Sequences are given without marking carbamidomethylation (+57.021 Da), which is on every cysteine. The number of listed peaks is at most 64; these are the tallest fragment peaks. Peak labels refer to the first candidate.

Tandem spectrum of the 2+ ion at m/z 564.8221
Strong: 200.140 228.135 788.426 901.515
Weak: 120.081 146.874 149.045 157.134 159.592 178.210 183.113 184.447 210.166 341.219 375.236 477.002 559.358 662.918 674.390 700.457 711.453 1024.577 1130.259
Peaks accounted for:
  375.24 y3
  559.36 y5
  674.39 y6
  788.43 y7
  901.52 y8
  228.14 b2
  341.22 b3
  200.14 a2
Suggested sequence: NLLNDALSIR
How sure: 0.99
Modifications: none
Chemical formula: C48H85N15O16
Calculated monoisotopic mass: 1127.6299 Da
Bond coverage: 5 of 9
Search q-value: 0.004
Order taken from the database: N1-L2, A6-L7, S8-R10

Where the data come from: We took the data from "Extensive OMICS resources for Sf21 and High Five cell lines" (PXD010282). Species listed for the study: Spodoptera frugiperda and Trichoplusia ni. Sample details: strain: High Five; material: cells; extract: tryptic peptides, high pH reversed-phase prefractionated; method: MaxQuant Andromeda peak list, HCD FTMS. The protease used was trypsin. Fragments with a clear isotope pattern were recalculated as singly charged ions.